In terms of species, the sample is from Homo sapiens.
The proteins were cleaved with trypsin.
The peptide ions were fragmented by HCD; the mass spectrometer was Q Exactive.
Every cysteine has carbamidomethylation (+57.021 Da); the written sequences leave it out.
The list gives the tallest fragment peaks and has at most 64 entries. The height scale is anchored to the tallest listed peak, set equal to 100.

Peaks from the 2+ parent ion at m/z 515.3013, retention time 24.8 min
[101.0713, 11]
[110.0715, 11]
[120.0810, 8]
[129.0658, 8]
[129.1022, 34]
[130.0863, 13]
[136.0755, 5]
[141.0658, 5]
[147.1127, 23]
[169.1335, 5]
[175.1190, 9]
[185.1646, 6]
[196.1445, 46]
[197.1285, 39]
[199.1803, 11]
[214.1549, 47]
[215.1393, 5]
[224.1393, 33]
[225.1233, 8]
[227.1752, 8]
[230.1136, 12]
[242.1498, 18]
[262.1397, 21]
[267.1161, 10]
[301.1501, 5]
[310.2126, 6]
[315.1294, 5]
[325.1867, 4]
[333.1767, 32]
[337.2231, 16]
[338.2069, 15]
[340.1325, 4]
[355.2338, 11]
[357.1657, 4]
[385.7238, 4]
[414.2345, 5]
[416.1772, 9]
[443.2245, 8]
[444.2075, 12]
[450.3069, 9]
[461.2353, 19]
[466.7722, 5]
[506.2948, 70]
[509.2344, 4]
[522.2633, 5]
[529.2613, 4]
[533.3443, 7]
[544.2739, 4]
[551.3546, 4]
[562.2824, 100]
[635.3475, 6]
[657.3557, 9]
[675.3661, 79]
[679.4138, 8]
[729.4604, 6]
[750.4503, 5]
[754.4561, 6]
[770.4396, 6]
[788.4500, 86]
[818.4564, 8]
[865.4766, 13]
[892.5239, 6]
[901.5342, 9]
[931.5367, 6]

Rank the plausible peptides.
QLLLTQADK - 99%

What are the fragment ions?
a1 = 101.0713 | y1-H2O = 129.1022 | y1-NH3 = 130.0863 | y1 = 147.1127 | int(LT-H2O) = 197.1285 | int(LL-CO) = 199.1803 | a2 = 214.1549 | int(LT) = 215.1393 | b2-H2O = 224.1393 | b2-NH3 = 225.1233 | int(LL) = 227.1752 | int(TQ) = 230.1136 | b2 = 242.1498 | y2 = 262.1397 | int(TQA) = 301.1501 | int(QAD) = 315.1294 | y3 = 333.1767 | b3-H2O = 337.2231 | b3-NH3 = 338.2069 | b3 = 355.2338 | y7-H2O^2 = 385.7238 | int(LTQA) = 414.2345 | int(TQAD) = 416.1772 | y4-H2O = 443.2245 | y4-NH3 = 444.2075 | b4-H2O = 450.3069 | y4 = 461.2353 | prec-H2O^2 = 506.2948 | y5-H2O = 544.2739 | b5-H2O = 551.3546 | y5 = 562.2824 | y6-H2O = 657.3557 | y6 = 675.3661 | b6-H2O = 679.4138 | b7-H2O = 750.4503 | y7-H2O = 770.4396 | y7 = 788.4500 | b8-H2O = 865.4766 | y8 = 901.5342

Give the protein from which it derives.
Myosin regulatory light chain 2, atrial isoform (MYL7, Q01449), residues 129 to 137.

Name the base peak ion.
Ion: y5. m/z: 562.2824. Corresponds to the last 5 residues (TQADK), charge 1+.

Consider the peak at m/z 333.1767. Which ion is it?
At m/z 333.1767: y3, corresponding to the last 3 residues (ADK), charge 1+.

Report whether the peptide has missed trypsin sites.
No, none.